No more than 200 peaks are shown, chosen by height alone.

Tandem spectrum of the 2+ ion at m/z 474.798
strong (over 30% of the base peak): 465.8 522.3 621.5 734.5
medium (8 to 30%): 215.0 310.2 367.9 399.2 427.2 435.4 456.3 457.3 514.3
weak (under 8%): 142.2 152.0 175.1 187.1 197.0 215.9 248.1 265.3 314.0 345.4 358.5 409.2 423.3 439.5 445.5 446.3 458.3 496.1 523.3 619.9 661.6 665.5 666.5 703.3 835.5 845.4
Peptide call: ITLVSFLR
Certainty: uncertain
Not ruled out: LTLVSFLR - uncertain
Mass alone cannot separate the I and L versions.
Neutral mass: 947.581 Da
Fragment assignments (top candidate):
y1: 175.1
a2: 187.1
b2-H2O: 197.0
b2: 215.0
b3-H2O: 310.2
y6++: 367.9
b4: 427.2
y3: 435.4
precursor-H2O++: 465.8
b5: 514.3
y4: 522.3
y4 iso1: 523.3
y5: 621.5
y6: 734.5
y7: 835.5

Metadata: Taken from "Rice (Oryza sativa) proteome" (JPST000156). The sample is from Oryza sativa. Sample details: material: undifferentiated cultured cells; extract: tryptic digest. Proteolysis was carried out with trypsin. The mass spectrometer used for acquisition was LTQ Orbitrap. Fragment m/z values are accurate only to about 0.5.